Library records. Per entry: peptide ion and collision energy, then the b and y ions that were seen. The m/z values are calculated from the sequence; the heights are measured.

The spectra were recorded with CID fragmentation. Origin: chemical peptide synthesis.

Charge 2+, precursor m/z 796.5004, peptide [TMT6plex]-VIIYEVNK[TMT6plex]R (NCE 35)
329.2386  37% b1+
442.3227  43% b2+
519.3007  2% y6++
532.3768  5% y2+
555.4067  35% b3+
575.8427  1% y7++
632.3848  7% y8++
646.4198  13% y3+
709.4446  27% b8++
718.4701  100% b4+
745.4882  34% y4+
847.5127  29% b5+
874.5308  18% y5+
946.5811  8% b6+
1037.5941  48% y6+
1150.6782  36% y7+
1263.7622  62% y8+
1417.8820  21% b8+

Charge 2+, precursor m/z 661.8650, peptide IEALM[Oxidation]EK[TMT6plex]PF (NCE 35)
243.1339  7% b2+
263.1390  54% y2+
314.1711  11% b3+
427.2551  7% b4+
448.7411  3% y5++
505.2831  8% y6++
530.7991  84% b7++
540.8017  14% y7++
574.2905  11% b5+
579.3255  28% b8++
605.3230  4% y8++
620.3969  18% y3+
703.3331  7% b6+
749.4395  20% y4+
896.4749  22% y5+
1009.5590  6% y6+
1060.5909  100% b7+
1080.5961  7% y7+

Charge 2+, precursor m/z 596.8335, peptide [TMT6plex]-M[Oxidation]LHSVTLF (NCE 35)
279.1703  4% y2+
357.6939  13% b4++
380.2180  4% y3+
407.2281  24% b5++
457.7520  100% b6++
490.2897  4% b2+
514.2940  52% b7++
566.3184  2% y5+
627.3486  11% b3+
714.3806  7% b4+
813.4490  24% b5+
914.4967  4% b6+

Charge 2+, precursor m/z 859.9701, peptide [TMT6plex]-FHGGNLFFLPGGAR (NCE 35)
246.1561  2% y2+
303.1775  2% y3+
359.2057  2% y7++
360.1990  4% y4+
377.2386  61% b1+
432.7400  4% y8++
457.2518  77% y5+
489.2820  11% y9++
501.7716  21% b7++
514.2975  40% b2+
546.3035  6% y10++
570.3358  33% y6+
571.3190  22% b3+
574.8142  4% y11++
575.3058  10% b8++
603.3250  5% y12++
628.3405  14% b4+
631.8478  11% b9++
671.8544  51% y13++
680.3742  3% b10++
717.4042  39% y7+
737.3956  8% b12++
742.3834  31% b5+
772.9142  20% b13++
864.4727  14% y8+
977.5567  22% y9+
1002.5359  39% b7+
1091.5996  17% y10+
1148.6211  32% y11+
1149.6042  62% b8+
1205.6426  100% y12+
1262.6884  79% b9+
1342.7015  100% y13+
1416.7626  9% b11+
1473.7841  2% b12+
1544.8212  13% b13+